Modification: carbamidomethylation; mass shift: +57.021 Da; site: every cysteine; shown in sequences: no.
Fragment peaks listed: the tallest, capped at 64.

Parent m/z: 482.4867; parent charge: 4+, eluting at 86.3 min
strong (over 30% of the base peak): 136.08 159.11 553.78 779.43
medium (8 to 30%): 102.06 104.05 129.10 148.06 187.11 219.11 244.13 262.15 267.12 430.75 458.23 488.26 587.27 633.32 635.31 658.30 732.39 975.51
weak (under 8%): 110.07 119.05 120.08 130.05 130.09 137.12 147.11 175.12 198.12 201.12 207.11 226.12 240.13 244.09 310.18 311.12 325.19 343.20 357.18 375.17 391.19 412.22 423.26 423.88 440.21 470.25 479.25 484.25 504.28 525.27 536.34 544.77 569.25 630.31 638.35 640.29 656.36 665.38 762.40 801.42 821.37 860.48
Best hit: KDVDEAYMN(+0.98)KVELESR, probability 0.99
PTMs: deamidation on N9
Chemical formula: C81H131N21O31S
Precursor mass error: +7.1 ppm
Backbone bonds with an ion: 14 of 15
Source protein: Keratin, type II cytoskeletal 8 (KRT8, P05787)
Position in protein: 198-213
Taxon: Homo sapiens
Neutral mass: 1925.918 Da
Interpreted peaks: 102.06 (imm E), 104.05 (imm M), 136.08 (imm Y), 175.12 (y1), 226.12 (b2-H2O), 244.13 (b2), 262.15 (y2), 325.19 (b3-H2O), 343.20 (b3), 375.17 (internal MN(+0.98)K), 391.19 (y3), 423.88 (y10³⁺), 430.75 (y7²⁺), 440.21 (b4-H2O), 458.23 (b4), 479.25 (y8-H2O²⁺), 488.26 (y8²⁺), 504.28 (y4), 544.77 (y9-H2O²⁺), 553.78 (y9²⁺), 569.25 (b5-H2O), 587.27 (b5), 630.31 (a6), 633.32 (y5), 635.31 (y10²⁺), 640.29 (b6-H2O), 658.30 (b6), 732.39 (y6), 821.37 (b7), 860.48 (y7), 975.51 (y8)

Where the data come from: Taxon: Homo sapiens. Sample details: material: prostate tissue (FFPE radical prostatectomy); extract: whole cell protein extract, SAX fractionated; method: Super-SILAC spike-in reference, Q Exactive. Enzyme: trypsin. Fragmentation = HCD.